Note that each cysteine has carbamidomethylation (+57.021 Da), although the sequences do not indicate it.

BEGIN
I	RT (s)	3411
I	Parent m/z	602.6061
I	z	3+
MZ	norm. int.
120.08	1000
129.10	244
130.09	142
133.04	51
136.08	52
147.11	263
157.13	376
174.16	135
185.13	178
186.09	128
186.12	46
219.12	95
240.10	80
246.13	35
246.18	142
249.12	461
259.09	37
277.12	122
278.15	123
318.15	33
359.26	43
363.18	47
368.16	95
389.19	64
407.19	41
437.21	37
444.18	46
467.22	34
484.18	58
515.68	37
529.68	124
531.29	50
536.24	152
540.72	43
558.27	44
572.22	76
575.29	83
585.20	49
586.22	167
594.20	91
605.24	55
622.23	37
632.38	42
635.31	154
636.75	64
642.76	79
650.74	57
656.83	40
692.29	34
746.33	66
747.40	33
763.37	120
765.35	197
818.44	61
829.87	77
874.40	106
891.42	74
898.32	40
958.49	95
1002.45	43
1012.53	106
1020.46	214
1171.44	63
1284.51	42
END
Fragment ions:
y1+	147.11
y2+	246.18
y3+	359.26
y5+	632.38
y6+	747.40
y7+	818.44
y9+	1012.53
y10++	575.29
y11++	656.83
y13++	765.35
y14++	829.87
b2+	277.12
y1-H2O+	129.10
y1-NH3+	130.09
a2+	249.12
immonium F	120.08
immonium C(cam)	133.04
immonium Y	136.08
Peptide: FEGCYHGHADCLLVK, 99%
Modified residues: only the fixed ones; Chemical formula: C79H116N22O23S2; Calculated monoisotopic mass: 1804.8025 Da; Precursor error: -3.3 ppm; Bonds covered: 11 of 14; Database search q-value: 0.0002; Residues the ladder does not order: G3-C4, G7-H8, C11-L12
Further peaks fit a co-eluting peptide: ALEQQVEEMK, charge 2, m/z 602.80; its peaks: b2+ 185.13, y2+ 278.15, y3+ 407.19, y4+ 536.24, y5+ 635.31, y6+ 763.37, y7+ 891.42, y8+ 1020.46

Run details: The sample was digested using trypsin. Acquisition: HCD on Q Exactive.